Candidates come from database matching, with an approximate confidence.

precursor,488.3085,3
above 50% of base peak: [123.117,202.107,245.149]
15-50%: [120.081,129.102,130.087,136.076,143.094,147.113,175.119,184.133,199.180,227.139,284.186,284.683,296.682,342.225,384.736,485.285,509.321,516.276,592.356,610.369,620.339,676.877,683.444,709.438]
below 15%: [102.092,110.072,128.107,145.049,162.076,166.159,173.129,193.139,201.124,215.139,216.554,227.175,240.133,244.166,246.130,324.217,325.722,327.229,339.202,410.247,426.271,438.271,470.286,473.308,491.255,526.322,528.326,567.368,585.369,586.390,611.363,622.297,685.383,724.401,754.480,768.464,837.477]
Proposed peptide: RGPVVTVAPLGAVVK
Match probability: 99%
PTMs: none | Cleavages seen: 9 of 14 | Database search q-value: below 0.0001
Ions assigned: 129.102 is y1-H2O | 130.087 is y1-NH3 | 147.113 is y1 | 173.129 is y3^2+ | 296.682 is b6-H2O^2+ | 339.202 is internal APLG | 342.225 is y7^2+ | 410.247 is b4 | 438.271 is internal PLGAV | 473.308 is y5 | 509.321 is b5 | 586.390 is y6 | 592.356 is b6-H2O | 610.369 is b6 | 683.444 is y7 | 709.438 is b7 | 754.480 is y8

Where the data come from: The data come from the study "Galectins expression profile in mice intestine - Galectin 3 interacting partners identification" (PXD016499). Species sampled: Mus musculus. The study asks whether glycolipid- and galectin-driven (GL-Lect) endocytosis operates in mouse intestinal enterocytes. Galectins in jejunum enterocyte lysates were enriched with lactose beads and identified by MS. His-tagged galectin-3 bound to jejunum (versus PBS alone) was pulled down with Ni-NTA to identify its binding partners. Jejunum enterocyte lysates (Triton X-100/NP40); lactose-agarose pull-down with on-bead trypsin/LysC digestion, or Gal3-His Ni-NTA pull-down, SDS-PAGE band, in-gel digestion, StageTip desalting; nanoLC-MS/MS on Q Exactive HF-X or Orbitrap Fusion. Experimental condition: strain: C57BL/6; material: jejunum enterocytes. The peptides result from digestion with trypsin. Fragmentation method: HCD.